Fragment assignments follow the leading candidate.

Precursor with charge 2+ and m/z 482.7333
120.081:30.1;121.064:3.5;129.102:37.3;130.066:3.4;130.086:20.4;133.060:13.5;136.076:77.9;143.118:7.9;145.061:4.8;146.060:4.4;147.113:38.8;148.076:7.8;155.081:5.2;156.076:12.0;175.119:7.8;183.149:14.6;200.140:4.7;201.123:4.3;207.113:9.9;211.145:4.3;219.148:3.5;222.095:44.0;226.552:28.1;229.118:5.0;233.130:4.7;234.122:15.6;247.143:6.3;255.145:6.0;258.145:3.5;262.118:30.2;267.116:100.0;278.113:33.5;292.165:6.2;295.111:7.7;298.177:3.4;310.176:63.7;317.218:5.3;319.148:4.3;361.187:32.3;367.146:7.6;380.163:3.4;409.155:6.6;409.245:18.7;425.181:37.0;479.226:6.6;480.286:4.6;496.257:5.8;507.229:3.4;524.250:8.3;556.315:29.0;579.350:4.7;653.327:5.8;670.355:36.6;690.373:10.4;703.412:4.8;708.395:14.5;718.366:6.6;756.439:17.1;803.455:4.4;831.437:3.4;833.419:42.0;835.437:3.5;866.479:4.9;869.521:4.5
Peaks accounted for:
y1 +K	147.113
y2 +Y	310.176
y3 +V	409.245
y4 +F	556.315
y5 +N	670.355
y6 +Y	833.419
b2 +MY	295.111
b3 +N	409.155
y1-H2O	129.102
y1-NH3	130.086
y2-H2O	292.165
y5-NH3	653.327
a2	267.116
internal FV-CO	219.148
internal NF-CO	234.122
internal FV	247.143
internal NF	262.118
internal YN	278.113
internal NFV	361.187
internal YNF	425.181
internal YNFV	524.250
imm(F)	120.081
imm(Y)	136.076
Matches:
#1 MYNFVYK: 99%
Mods: none | Chemical formula: C47H65N9O11S | Monoisotopic mass: 963.4524 Da | Share of listed intensity explained: 68% | Bonds covered: 6 of 6 | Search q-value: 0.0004 | Protein's organism: Fervidobacterium changbaicum
Further peaks fit a co-eluting peptide: SGLEVYGIK [z=2] - b2 145.061, b3 258.145, y3 317.218, y5 579.350, y6 708.395

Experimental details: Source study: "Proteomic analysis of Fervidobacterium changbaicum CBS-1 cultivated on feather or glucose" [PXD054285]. Derived from Fervidobacterium changbaicum. Comparative shotgun proteomics of the thermophilic bacterium Fervidobacterium changbaicum CBS-1 grown anaerobically on chicken feather or glucose as sole carbon source. Cellular proteome and exoproteome were analysed to find enzymes involved in feather keratin degradation. Sample conditions: strain: CBS-1; genome: CP026721. The digestion used trypsin. The data come from Orbitrap Exploris 480.